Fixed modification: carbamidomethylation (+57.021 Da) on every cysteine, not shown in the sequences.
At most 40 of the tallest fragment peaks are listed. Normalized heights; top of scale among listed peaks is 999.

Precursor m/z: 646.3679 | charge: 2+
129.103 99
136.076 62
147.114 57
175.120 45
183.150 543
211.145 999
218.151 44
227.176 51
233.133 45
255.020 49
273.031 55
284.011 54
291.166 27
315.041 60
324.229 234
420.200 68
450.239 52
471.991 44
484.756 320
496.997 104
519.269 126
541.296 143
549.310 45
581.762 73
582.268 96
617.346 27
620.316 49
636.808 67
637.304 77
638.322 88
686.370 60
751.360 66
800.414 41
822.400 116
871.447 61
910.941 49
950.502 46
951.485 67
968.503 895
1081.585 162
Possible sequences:
1. PLLPANHVTMAK (almost certain, 99%)
Calculated monoisotopic mass: 1290.7118 Da; Share of listed intensity explained: 78%; From protein: Isoleucine--tRNA ligase, mitochondrial (IARS2, Q9NSE4); Protein positions: 375-386; Measured neutral mass: 1290.721 Da; Order taken from the database: P1-L2, T9-M10
Fragment ions: 147.114: y(1) +K, 218.151: y(2) +A, 450.239: y(4) +TM, 549.310: y(5) +V, 686.370: y(6) +H, 800.414: y(7) +N, 871.447: y(8) +A, 968.503: y(9) +P, 484.756: y(9)^2, 1081.585: y(10) +L, 541.296: y(10)^2, 211.145: b(2) +PL, 324.229: b(3) +L, 129.103: y(1)-H2O, 950.502: y(9)-H2O, 951.485: y(9)-NH3, 183.150: a(2), 227.176: int LL, 420.200: int PANH, 519.269: int PANHV, 620.316: int PANHVT

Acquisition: Species: Homo sapiens. The fragmentation method was HCD.